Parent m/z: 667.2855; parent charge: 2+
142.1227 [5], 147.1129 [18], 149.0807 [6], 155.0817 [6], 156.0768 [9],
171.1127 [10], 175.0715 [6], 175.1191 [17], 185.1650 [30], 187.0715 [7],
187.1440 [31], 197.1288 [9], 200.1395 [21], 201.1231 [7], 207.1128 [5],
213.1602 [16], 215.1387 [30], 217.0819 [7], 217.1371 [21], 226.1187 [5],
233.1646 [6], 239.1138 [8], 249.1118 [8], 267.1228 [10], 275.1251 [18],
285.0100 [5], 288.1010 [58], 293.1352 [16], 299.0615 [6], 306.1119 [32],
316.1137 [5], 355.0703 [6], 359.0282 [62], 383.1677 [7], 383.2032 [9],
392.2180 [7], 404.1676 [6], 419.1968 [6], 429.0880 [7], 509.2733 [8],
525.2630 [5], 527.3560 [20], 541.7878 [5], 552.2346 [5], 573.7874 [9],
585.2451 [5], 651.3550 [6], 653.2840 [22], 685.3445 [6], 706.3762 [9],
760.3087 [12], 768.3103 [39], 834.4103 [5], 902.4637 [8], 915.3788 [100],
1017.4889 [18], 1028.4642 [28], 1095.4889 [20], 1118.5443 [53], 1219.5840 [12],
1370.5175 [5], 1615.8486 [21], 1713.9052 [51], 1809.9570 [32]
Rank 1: SSMLFDTMQHH [99%]
Formula: C56H84N16O18S2 | Precursor error: -2.0 ppm | Bond coverage: 8 of 10 | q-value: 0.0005 | From protein: Microtubule-associated protein 1B (Map1b, P14873) | Taxon: Mus musculus | Observed mass: 1332.556 Da | Specificity: one end was not made by the enzyme | Order not fixed by the main ion series: M8-Q9
Ions assigned:
ion	m/z
y7	915.3788
b3-H2O	288.1010
y6	768.3103
b3	306.1119
y8	1028.4642
y5	653.2840
y2-H2O	275.1251
y2	293.1352
y1	156.0768
b2	175.0715
y3-NH3	404.1676
b4	419.1968
y4	552.2346

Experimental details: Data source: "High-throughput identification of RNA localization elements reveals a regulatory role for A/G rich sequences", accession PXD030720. The sample comes from Mus musculus. Enzyme used for proteolysis: trypsin. Acquisition instrument: Q Exactive HF. Processing: isotope clusters collapsed and converted to charge 1; other peaks left as measured.